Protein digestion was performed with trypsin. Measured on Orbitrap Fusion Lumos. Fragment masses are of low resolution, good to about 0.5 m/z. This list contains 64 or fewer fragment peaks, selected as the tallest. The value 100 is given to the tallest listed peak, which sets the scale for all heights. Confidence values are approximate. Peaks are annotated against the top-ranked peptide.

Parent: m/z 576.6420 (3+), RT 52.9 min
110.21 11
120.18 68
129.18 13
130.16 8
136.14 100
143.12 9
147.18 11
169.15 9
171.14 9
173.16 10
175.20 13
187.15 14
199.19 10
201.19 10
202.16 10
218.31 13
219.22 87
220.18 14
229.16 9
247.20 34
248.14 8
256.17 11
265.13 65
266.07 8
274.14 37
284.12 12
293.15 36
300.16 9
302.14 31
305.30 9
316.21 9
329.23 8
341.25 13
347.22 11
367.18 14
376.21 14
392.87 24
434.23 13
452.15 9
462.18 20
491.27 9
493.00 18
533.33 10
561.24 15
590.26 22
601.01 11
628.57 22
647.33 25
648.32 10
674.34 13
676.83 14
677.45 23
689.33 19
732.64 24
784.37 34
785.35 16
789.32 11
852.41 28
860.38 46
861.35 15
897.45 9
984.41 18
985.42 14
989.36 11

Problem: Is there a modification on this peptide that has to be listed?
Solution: Negative.

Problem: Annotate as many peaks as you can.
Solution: 175.20 [y1 +R]; 347.22 [y3 +TA]; 434.23 [y4 +S]; 533.33 [y5 +V]; 647.33 [y6 +N]; 784.37 [y7 +H]; 392.87 [y7²⁺]; 897.45 [y8 +I]; 300.16 [y8³⁺]; 984.41 [y9 +S]; 493.00 [y9²⁺]; 628.57 [y12²⁺ +TGL]; 676.83 [y13²⁺ +P]; 247.20 [b2 +FV]; 376.21 [b3 +E]; 329.23 [y3-H2O]; 219.22 [a2]; 229.16 [b2-H2O or y2-NH3]; 110.21 [imm. H]; 120.18 [imm. F]; 648.32 [y6 isotope]; 785.35 [y7 isotope]; 985.42 [y9 isotope]

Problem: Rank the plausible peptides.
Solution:
#1 FVEPTGLSIHNVSTAR	almost certain, 99%

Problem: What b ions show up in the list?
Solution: b2 and b3.

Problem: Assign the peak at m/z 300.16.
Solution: The peak at m/z 300.16 comes from y8³⁺, that is, the last 8 residues (IHNVSTAR), charge 3+.

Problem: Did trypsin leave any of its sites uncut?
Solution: It has none.

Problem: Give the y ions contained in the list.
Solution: y1, y3, y4, y5, y6, y7, y8, y9, y12 and y13.